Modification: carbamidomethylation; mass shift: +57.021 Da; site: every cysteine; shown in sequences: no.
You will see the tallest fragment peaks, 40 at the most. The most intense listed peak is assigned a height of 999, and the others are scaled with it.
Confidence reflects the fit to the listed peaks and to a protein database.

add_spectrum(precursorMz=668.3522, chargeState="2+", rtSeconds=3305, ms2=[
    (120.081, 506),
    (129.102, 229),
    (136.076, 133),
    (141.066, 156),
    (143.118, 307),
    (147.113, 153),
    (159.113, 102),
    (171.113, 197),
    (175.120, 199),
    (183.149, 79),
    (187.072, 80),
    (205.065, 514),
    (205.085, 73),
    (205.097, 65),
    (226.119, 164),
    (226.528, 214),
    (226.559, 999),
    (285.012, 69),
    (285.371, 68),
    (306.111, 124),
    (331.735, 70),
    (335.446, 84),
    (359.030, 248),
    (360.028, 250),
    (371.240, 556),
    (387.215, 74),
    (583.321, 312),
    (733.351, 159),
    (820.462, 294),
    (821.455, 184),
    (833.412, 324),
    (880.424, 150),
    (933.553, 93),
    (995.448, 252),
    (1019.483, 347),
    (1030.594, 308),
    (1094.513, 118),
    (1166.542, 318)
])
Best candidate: M(+15.99)GTPLPTQSFIK
Est. probability: 0.90
Mods: oxidation on M1
Molecular formula: C60H98N14O18S
Calculated mass: 1334.6904 Da
Backbone bonds with an ion: 5 of 11
From protein: Phosphomannomutase (FOMPIDRAFT_1060049, S8E8F7)
Location: 87-98
Observed mass: 1334.690 Da
Order taken from the database: M1-G2, P6-I11
Explained peaks:
205.065 → b2
120.081 → imm F
1030.594 → y9
820.462 → y7
129.102 → y1-H2O
141.066 → b2-CH4SO
147.113 → y1
306.111 → b3
933.553 → y8
Further peaks fit a co-eluting peptide: AVFGESYPDPVR (2+, m/z 668.83): b2 171.113, y1 175.120, y3 371.240, y5 583.321, y7 833.412, y9 1019.483, y10 1166.542

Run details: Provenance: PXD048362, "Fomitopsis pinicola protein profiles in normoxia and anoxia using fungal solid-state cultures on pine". This sample is of Fomitopsis pinicola origin. The digesting enzyme was trypsin. MS instrument: Orbitrap Exploris 480.